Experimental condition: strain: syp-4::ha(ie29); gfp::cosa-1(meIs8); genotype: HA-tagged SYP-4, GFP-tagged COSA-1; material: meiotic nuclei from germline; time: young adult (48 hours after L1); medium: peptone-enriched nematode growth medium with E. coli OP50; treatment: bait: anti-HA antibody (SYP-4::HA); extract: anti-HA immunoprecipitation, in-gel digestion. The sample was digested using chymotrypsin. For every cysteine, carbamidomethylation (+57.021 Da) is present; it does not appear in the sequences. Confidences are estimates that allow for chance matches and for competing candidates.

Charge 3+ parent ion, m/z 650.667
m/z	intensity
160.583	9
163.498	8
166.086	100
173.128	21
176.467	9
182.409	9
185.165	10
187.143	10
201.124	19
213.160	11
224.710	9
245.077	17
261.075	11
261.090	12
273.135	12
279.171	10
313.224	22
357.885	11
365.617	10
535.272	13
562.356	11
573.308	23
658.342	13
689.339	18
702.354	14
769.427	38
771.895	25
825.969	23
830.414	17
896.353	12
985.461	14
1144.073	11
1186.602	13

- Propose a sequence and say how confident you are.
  {"KAIEMEQKVEQLDEIF": "99%"}

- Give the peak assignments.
  y1 166.09
internal DE 245.08
internal EM 261.09
y2 279.17
b3 313.22
b5 573.31
y11++ 689.34
b6 702.35
b13++ 771.90
b7 830.41
b10 1186.60

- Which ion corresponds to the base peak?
  m/z 166.086 is due to y1, that is, the last residue (F), charge 1+.

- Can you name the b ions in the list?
  b3, b5, b6, b7, b10 and b13.

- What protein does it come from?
  Vitellogenin-3 (vit-3, Q9N4J2), residues 322 to 337.

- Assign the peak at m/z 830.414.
  m/z 830.414 represents b7, namely the first 7 residues (KAIEMEQ), charge 1+.